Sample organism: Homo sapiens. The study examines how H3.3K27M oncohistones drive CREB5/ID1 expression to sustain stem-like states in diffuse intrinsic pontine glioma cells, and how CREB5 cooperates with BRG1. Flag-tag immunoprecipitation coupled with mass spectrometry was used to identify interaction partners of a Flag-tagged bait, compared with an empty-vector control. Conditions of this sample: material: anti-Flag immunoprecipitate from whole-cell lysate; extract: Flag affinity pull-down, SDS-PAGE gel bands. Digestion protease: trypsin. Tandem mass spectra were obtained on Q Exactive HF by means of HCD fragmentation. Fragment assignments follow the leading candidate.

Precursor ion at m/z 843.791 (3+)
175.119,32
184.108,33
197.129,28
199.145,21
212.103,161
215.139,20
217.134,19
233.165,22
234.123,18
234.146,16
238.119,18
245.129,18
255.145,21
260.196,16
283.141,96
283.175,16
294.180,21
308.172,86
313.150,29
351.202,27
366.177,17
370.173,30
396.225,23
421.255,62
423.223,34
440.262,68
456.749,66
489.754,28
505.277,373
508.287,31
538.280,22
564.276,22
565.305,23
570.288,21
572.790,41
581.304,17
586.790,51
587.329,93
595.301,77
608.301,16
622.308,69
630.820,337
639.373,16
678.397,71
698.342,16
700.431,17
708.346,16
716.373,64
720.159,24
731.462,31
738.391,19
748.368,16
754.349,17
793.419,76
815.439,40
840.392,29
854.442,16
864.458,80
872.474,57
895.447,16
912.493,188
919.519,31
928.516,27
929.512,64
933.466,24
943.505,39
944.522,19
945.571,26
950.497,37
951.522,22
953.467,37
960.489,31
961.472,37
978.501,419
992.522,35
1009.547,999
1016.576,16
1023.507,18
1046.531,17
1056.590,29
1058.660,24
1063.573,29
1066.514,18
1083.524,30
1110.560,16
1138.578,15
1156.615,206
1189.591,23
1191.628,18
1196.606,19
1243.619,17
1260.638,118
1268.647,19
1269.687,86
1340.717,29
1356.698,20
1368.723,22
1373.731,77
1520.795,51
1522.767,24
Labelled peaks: y1 +R = 175.119 | y4 +PAP = 440.262 | y5 +F = 587.329 | y6 +E = 716.373 | y7 +V = 815.439 | y8 +P = 912.493 | y8++ = 456.749 | y9 +P = 1009.547 | y9++ = 505.277 | y10 +F = 1156.615 | y11 +L = 1269.687 | b2 +LH[Carbamidomethyl] = 308.172 | b3 +L = 421.255 | b4 +S = 508.287 | b5 +G = 565.305 | b6 +I = 678.397 | b7 +D = 793.419 | b8 +A = 864.458 | b9 +N = 978.501 | b9++ = 489.754 | b10++ +P = 538.280 | b11 +N = 1189.591 | b11++ = 595.301 | b12 +A = 1260.638 | b12++ = 630.820 | b14 +LF = 1520.795 | y2-NH3 = 255.145 | y9-NH3 = 992.522 | y20-NH3++ = 1046.531 | b9-H2O = 960.489 | b9-NH3 = 961.472 | b11-NH3++ = 586.790 | b12-NH3 = 1243.619 | b12-NH3++ = 622.308 | b13-NH3 = 1356.698 | int(NP-CO) = 184.108 | int(PV) = 197.129 | int(NP) = 212.103 | int(FP-CO) = 217.134 | int(FP) = 245.129 | int(ANP) = 283.141 | int(PPV) = 294.180 | int(PNAL) = 396.225 | int(PPVE) = 423.223 | int(PPVEF) = 570.288
Sequence: LH[Carbamidomethyl]LSGIDANPNALFPPVEFPAPR
ID confidence: 35%
Next best: [Carbamidomethyl]-LHLSGIDANPNALFPPVEFPAPR - 5%
Observed mass: 2528.351 Da